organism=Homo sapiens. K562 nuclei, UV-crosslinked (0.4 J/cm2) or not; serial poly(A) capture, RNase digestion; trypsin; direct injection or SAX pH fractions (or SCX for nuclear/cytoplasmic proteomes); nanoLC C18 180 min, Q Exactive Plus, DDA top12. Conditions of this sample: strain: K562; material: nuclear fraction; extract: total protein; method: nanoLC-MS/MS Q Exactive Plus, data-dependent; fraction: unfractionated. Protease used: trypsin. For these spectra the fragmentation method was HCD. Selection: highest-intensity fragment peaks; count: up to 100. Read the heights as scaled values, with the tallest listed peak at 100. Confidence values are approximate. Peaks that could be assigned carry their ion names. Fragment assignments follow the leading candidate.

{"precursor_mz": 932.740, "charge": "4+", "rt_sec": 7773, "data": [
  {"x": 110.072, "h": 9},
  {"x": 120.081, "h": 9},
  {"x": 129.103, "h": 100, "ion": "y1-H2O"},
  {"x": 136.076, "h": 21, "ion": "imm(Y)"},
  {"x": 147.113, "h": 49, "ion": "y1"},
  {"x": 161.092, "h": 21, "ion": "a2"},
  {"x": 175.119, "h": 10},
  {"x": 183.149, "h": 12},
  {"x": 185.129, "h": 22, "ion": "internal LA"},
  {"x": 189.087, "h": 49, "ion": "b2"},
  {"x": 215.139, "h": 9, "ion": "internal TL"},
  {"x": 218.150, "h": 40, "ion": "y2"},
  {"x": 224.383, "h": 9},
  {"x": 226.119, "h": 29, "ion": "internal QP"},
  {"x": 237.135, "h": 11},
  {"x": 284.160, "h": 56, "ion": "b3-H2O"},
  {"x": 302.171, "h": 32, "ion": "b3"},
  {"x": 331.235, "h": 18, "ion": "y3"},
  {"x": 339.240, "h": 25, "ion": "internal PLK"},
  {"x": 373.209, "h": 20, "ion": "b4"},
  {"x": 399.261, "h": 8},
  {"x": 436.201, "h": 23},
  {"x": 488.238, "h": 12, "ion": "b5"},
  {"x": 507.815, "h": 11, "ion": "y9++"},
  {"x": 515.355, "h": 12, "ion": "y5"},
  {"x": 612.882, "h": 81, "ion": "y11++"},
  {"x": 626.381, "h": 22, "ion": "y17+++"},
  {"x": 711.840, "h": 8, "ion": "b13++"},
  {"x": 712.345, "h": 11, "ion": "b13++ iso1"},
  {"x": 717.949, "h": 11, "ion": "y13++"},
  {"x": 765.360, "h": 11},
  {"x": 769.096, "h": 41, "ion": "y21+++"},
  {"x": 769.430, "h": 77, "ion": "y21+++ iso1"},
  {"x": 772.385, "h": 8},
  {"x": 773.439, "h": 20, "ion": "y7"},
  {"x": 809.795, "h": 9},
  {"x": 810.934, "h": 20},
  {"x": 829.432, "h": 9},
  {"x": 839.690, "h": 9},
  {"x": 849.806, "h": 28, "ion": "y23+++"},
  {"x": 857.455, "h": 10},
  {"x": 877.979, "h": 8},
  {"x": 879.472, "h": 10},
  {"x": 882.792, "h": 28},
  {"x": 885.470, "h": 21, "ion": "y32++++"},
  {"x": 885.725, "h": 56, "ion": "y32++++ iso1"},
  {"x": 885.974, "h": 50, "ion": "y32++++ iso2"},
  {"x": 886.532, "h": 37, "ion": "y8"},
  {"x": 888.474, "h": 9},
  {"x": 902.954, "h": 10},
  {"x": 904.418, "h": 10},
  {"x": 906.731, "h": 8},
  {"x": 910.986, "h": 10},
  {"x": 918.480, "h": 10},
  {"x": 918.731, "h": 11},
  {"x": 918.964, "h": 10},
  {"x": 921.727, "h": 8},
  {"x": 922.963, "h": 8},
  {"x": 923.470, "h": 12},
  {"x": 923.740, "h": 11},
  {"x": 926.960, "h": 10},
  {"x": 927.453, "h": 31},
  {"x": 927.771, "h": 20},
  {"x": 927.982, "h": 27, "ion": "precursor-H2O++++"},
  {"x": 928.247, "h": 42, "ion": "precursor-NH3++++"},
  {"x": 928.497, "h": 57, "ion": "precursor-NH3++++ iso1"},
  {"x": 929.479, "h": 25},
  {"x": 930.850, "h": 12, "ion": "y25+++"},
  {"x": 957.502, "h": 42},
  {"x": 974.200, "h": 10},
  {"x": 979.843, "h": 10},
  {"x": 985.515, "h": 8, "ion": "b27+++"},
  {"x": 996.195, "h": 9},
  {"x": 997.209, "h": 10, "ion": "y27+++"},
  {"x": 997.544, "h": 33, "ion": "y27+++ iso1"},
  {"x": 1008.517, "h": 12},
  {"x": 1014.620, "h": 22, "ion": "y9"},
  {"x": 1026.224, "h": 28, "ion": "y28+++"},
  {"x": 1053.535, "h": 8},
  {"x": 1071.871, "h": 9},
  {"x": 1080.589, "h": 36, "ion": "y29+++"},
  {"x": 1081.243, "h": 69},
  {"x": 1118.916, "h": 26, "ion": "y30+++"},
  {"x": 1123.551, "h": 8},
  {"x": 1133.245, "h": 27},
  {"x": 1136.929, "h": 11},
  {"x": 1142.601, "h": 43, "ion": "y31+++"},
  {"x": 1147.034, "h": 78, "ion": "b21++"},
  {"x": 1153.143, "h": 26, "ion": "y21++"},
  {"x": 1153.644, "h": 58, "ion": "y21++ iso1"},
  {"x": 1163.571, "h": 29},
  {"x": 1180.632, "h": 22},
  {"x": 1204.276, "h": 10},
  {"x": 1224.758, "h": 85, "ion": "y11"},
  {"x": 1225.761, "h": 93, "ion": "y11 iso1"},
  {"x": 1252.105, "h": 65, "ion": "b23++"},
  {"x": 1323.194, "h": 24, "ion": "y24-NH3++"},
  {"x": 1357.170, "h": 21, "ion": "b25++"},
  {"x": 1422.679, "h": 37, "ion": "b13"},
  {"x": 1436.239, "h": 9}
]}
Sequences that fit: {"STLADYSAQKDLEPESDRSAQPLPLKIEELALAK isolated at M+1": "90%"}
Elemental formula: C163H268N42O57; Intensity explained: 72%; Source protein: Apoptotic chromatin condensation inducer in the nucleus (ACIN1, Q9UKV3); Residues the ladder does not order: S1-T2, A8-Q9, K10-D11, L12-E13, P14-D17, R18-Q21, P22-L23, P24-L25, L30-A31